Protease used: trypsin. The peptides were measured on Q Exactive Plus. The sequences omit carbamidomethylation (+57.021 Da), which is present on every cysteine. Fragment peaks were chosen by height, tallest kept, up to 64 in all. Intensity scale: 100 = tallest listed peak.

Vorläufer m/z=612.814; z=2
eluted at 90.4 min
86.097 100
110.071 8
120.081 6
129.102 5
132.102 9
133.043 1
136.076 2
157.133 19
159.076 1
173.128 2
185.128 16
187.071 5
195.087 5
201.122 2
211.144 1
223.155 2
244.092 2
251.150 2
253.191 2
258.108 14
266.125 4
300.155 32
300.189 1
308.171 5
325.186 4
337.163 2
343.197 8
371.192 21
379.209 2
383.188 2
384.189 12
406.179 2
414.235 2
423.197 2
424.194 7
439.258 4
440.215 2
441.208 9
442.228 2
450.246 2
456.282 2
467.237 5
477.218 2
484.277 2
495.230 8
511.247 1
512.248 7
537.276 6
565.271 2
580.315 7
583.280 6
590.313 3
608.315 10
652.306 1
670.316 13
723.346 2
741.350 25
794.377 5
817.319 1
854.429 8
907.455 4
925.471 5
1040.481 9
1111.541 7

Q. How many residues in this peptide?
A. Peptide length = 13 residues.

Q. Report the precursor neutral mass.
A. Computed: 1223.613 Da. Method: (m/z − 1.00728) × 2.

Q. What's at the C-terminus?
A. Aspartate, written D.

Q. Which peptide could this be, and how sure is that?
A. IADALASAAGHLD
Confidence: 0.99

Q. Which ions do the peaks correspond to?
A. imm. L/I 86.097 | imm. H 110.071 | a2 157.133 | int(AS) 159.076 | b2 185.128 | int(AD) 187.071 | int(GH) 195.087 | int(HL-CO) 223.155 | int(HL) 251.150 | int(ADA) 258.108 | int(AGH) 266.125 | b3 300.155 | int(GHL) 308.171 | int(AAGH) 337.163 | a4 343.197 | b4 371.192 | int(AGHL) 379.209 | y3 384.189 | y4-H2O 423.197 | y4 441.208 | a5 456.282 | b5 484.277 | y5 512.248 | y6-H2O 565.271 | y6 583.280 | y7-H2O 652.306 | y7 670.316 | y8-H2O 723.346 | y8 741.350 | y9 854.429 | y10-H2O 907.455 | y10 925.471 | y11 1040.481 | y12 1111.541

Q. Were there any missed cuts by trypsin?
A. None were missed.

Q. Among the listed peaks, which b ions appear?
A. b2, b3, b4 and b5.